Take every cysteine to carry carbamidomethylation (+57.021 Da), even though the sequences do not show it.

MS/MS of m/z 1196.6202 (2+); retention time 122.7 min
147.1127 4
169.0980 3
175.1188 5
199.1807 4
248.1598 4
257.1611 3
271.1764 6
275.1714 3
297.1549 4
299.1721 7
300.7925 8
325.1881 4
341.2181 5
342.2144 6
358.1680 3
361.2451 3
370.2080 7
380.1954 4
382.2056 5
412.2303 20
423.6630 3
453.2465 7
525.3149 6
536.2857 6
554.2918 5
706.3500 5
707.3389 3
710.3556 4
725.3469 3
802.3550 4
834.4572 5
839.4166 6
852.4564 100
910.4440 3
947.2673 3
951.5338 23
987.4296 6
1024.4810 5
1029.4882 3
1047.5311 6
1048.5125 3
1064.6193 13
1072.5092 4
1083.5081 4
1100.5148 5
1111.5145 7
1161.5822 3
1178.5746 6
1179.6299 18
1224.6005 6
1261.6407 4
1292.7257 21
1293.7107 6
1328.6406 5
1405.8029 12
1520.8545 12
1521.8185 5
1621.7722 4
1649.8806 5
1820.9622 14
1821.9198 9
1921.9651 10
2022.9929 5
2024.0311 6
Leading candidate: AGGLATTGNEDILDIVPTEIHQK
Match confidence: 0.99
Elemental formula: C103H170N28O37
Explained intensity: 69%
Bond coverage: 16 of 22
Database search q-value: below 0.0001
Protein's organism: Rattus norvegicus
Measured neutral mass: 2391.226 Da
Fragment annotation:
147.1127 4 y1
169.0980 3 unassigned
175.1188 5 unassigned
199.1807 4 unassigned
248.1598 4 unassigned
257.1611 3 y2-H2O
271.1764 6 a4
275.1714 3 y2
297.1549 4 unassigned
299.1721 7 b4
300.7925 8 unassigned
325.1881 4 unassigned
341.2181 5 unassigned
342.2144 6 a5
358.1680 3 unassigned
361.2451 3 unassigned
370.2080 7 b5
380.1954 4 EIH internal
382.2056 5 unassigned
412.2303 20 y3
423.6630 3 unassigned
453.2465 7 b6-H2O
525.3149 6 y4
536.2857 6 unassigned
554.2918 5 b7-H2O
706.3500 5 PTEIHQ internal
707.3389 3 unassigned
710.3556 4 unassigned
725.3469 3 b9-H2O
802.3550 4 unassigned
834.4572 5 y7-H2O
839.4166 6 unassigned
852.4564 100 y7
910.4440 3 unassigned
947.2673 3 unassigned
951.5338 23 y8
987.4296 6 b11
1024.4810 5 unassigned
1029.4882 3 unassigned
1047.5311 6 y19++
1048.5125 3 unassigned
1064.6193 13 y9
1072.5092 4 unassigned
1083.5081 4 b12-NH3
1100.5148 5 b12
1111.5145 7 unassigned
1161.5822 3 unassigned
1178.5746 6 unassigned
1179.6299 18 y10
1224.6005 6 unassigned
1261.6407 4 unassigned
1292.7257 21 y11
1293.7107 6 unassigned
1328.6406 5 b14
1405.8029 12 y12
1520.8545 12 y13
1521.8185 5 unassigned
1621.7722 4 unassigned
1649.8806 5 y14
1820.9622 14 y16
1821.9198 9 unassigned
1921.9651 10 y17
2022.9929 5 unassigned
2024.0311 6 unassigned

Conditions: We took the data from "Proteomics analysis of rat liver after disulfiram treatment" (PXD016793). The sample is from Rattus norvegicus. The sample: strain: Sprague-Dawley; material: liver; treatment: none (standard diet alone); dose: 0 mg/kg body weight; medium: standard diet; time: 12 weeks. The digest was prepared with trypsin. MS/MS on Q Exactive, fragmentation by HCD.